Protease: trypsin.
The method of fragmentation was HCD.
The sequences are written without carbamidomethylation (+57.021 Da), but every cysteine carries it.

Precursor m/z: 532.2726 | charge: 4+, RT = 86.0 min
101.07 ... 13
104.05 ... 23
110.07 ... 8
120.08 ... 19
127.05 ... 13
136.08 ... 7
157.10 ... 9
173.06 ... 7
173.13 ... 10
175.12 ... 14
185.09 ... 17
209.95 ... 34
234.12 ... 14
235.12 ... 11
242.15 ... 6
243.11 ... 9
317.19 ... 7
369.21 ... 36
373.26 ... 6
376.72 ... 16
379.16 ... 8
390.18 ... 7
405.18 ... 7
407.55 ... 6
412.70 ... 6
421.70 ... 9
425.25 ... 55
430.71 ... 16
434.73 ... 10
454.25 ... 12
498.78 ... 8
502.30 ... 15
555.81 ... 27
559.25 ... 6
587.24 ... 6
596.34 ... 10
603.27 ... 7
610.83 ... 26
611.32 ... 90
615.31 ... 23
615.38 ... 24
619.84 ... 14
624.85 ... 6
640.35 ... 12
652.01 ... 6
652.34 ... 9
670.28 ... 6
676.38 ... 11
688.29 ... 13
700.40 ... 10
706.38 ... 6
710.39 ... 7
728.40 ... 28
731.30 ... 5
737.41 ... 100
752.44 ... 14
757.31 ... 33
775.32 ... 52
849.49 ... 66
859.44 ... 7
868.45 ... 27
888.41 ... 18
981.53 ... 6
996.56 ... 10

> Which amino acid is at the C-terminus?
Arginine, written R.

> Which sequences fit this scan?
GDERETSLQNFPHIEVVR
Est. probability: 99%
Other contenders: -

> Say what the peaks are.
imm Q: 101.07
imm H: 110.07
imm F: 120.08
b2: 173.06
y1: 175.12
int(PH): 235.12
int(LQ): 242.15
int(QN): 243.11
y3: 373.26
y6^2: 376.72
b7-H2O^2: 379.16
int(QNF): 390.18
y7^2: 425.25
y8^2: 498.78
y4: 502.30
y9^2: 555.81
a5: 559.25
b5: 587.24
y10-H2O^2: 610.83
y10-NH3^2: 611.32
y5: 615.38
y10^2: 619.84
y16^3: 652.01
y16^3 iso1: 652.34
b6-H2O: 670.28
y11^2: 676.38
b6: 688.29
y6: 752.44
b7-H2O: 757.31
b7: 775.32
y7: 849.49
b8: 888.41
y8: 996.56

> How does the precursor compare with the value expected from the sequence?
Against the calculated m/z of 532.2711, the error is +2.8 ppm.